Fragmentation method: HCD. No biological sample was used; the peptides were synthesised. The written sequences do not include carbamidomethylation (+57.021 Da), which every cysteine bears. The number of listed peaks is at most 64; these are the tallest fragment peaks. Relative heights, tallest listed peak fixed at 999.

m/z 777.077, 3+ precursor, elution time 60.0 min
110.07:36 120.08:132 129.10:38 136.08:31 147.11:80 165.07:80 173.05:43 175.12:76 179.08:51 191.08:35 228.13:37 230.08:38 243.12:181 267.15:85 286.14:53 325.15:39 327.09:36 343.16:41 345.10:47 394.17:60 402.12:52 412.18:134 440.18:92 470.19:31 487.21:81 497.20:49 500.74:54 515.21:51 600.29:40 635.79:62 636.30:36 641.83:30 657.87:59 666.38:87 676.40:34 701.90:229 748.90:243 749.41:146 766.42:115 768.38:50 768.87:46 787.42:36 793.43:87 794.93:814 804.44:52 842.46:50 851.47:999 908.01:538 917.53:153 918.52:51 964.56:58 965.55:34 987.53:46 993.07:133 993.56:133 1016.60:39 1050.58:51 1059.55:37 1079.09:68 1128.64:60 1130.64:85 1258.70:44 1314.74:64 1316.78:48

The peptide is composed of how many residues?
It has 23 residues.

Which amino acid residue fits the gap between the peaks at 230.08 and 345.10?
Spacing 115.02 -> aspartate (D), residue mass 115.03.

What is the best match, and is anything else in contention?
GDGDGLILGEAPATLRPFLFGGR
Chance of being right: 99%

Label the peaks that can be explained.
y1 at 175.12, y7 at 793.43, y12++ at 666.38, y13++ at 701.90, y14++ at 766.42, y15++ at 794.93, y16++ at 851.47, y17++ at 908.01, y18++ at 964.56, y19++ at 993.07, y20++ at 1050.58, y21++ at 1079.09, b2 at 173.05, b3 at 230.08, b4 at 345.10, b5 at 402.12, b6 at 515.21, y12-NH3 at 1314.74, y12-NH3++ at 657.87, y16-H2O++ at 842.46, b4-H2O at 327.09, b6-H2O at 497.20, a6 at 487.21, int. DGL at 286.14, int. GDGL at 343.16, F immonium at 120.08

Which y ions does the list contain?
y1, y7, y12, y13, y14, y15, y16, y17, y18, y19, y20 and y21.

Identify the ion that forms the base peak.
m/z 851.47 is due to y16++, that is, the last 16 residues (LGEAPATLRPFLFGGR), charge 2+.

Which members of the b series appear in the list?
b2, b3, b4, b5 and b6.